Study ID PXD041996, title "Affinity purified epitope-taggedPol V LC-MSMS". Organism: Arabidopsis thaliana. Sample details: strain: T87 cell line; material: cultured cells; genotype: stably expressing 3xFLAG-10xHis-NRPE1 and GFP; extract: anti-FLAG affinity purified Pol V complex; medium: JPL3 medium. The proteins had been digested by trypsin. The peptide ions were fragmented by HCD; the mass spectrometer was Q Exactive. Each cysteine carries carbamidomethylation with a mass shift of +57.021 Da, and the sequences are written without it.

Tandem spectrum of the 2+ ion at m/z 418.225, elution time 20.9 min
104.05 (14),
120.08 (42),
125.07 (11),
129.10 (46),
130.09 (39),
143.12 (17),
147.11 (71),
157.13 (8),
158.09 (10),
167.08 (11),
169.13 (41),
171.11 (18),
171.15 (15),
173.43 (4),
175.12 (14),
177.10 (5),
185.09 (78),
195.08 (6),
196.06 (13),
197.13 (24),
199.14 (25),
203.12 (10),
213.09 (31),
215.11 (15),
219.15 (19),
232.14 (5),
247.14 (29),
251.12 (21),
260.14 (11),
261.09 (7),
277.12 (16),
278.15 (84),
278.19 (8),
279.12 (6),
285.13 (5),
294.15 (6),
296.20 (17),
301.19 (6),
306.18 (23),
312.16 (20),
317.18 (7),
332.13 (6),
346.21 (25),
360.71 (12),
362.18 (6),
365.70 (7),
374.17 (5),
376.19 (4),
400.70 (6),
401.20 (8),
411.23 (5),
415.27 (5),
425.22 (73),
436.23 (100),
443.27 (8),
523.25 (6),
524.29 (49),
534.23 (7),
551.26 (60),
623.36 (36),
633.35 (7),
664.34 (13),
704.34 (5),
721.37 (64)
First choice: DPVVFMK
Match probability: 0.99
Mods: none | Molecular formula: C39H62N8O10S | Matched intensity: 62% | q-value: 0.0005
Peaks accounted for:
104.05 → immonium M
120.08 → immonium F
129.10 → y1-H2O
130.09 → y1-NH3
147.11 → y1
169.13 → internal PV-CO
171.15 → internal VV-CO
185.09 → a2
195.08 → b2-H2O
197.13 → internal PV
199.14 → internal VV
213.09 → b2
219.15 → internal VF-CO
247.14 → internal VF
251.12 → internal FM-CO
260.14 → y2-H2O
278.15 → y2
279.12 → internal FM
294.15 → b3-H2O
296.20 → internal PVV
312.16 → b3
346.21 → internal VVF
360.71 → y6++
411.23 → b4
425.22 → y3
443.27 → internal PVVF
524.29 → y4
623.36 → y5